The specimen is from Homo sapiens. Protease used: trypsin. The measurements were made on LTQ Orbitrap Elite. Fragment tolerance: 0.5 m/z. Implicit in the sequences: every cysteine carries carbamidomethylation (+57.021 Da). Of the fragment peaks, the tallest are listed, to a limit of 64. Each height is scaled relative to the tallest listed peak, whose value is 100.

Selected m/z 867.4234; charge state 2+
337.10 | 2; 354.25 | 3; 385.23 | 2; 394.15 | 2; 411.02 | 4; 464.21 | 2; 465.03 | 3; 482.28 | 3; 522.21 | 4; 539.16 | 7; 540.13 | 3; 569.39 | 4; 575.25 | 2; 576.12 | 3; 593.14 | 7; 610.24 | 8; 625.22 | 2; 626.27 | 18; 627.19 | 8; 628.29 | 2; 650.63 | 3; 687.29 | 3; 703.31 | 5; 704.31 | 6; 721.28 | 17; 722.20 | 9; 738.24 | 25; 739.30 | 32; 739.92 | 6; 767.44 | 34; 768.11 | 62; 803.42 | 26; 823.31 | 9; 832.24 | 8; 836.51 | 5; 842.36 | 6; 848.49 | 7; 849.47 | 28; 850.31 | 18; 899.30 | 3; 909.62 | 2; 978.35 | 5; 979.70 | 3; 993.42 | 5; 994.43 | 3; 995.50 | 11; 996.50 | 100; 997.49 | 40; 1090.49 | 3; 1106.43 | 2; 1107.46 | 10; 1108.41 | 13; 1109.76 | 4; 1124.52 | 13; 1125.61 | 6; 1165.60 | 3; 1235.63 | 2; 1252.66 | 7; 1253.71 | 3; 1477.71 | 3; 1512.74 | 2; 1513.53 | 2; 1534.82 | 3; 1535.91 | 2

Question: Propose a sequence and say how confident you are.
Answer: AQGPQQQPGSEGPSYAK(+4.03)
Estimated probability: 99%

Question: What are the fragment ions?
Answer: {"b(4)-NH3": 337.10, "b(4)": 354.25, "y(3)": 385.23, "b(5)-H2O": 464.21, "b(5)": 482.28, "y(5)": 569.39, "b(6)-NH3": 593.14, "b(6)": 610.24, "y(6)": 626.27, "y(6) 13C": 627.19, "b(7)-NH3": 721.28, "b(7)-NH3 13C": 722.20, "b(7)": 738.24, "y(14)(2+)": 739.30, "y(15)(2+)": 768.11, "y(16)-H2O(2+) or y(16)-NH3(2+)": 823.31, "y(8)": 842.36, "y(9)": 899.30, "y(10)-H2O": 978.35, "y(10)": 996.50, "y(10) 13C": 997.49, "b(11)-H2O": 1090.49, "y(11)-H2O": 1106.43, "y(11)-NH3": 1107.46, "b(11)": 1108.41, "y(11)": 1124.52, "y(11) 13C": 1125.61, "b(12)": 1165.60, "y(12)-NH3": 1235.63, "y(12)": 1252.66, "y(12) 13C": 1253.71, "y(14)": 1477.71, "b(15)": 1512.74, "y(15)": 1534.82, "y(15) 13C": 1535.91}

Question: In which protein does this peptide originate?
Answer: Mitochondrial import inner membrane translocase subunit TIM50 (TIMM50, Q3ZCQ8), residues 48 to 64.

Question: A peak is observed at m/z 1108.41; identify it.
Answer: The signal at m/z 1108.41 corresponds to b(11), namely the first 11 residues (AQGPQQQPGSE), charge 1+.